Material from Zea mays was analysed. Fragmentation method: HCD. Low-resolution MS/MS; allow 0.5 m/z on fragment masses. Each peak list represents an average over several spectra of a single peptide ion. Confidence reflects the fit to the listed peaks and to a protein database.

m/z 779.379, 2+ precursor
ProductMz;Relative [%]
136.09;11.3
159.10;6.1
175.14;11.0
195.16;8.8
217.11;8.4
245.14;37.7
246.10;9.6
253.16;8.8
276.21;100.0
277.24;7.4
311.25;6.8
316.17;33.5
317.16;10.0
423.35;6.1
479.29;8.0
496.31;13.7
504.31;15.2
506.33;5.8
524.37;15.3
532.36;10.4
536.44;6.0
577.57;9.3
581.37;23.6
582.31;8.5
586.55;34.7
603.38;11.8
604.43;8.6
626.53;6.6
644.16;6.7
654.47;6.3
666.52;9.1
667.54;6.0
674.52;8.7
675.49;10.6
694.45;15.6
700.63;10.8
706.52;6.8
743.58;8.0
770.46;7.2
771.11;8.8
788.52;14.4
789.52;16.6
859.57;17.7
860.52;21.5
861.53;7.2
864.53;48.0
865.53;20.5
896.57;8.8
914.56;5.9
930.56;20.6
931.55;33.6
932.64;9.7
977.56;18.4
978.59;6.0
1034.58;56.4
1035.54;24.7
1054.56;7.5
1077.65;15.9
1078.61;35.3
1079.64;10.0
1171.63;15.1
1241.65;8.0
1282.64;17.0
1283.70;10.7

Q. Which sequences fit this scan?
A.
  SALDHGISASDLDTR (0.99)

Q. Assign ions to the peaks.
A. 159.10 -> b2, 175.14 -> y1, 276.21 -> y2, 496.31 -> a5, 504.31 -> y4, 506.33 -> b5-H2O, 524.37 -> b5, 581.37 -> b6, 582.31 -> b6 isotope, 586.55 -> y11^2+, 644.16 -> y12^2+, 694.45 -> b7, 700.63 -> y13^2+, 706.52 -> y6, 770.46 -> prec-H2O^2+, 864.53 -> y8, 865.53 -> y8 isotope, 977.56 -> y9, 978.59 -> y9 isotope, 1034.58 -> y10, 1035.54 -> y10 isotope, 1054.56 -> b11, 1171.63 -> y11, 1282.64 -> b13, 1283.70 -> b13 isotope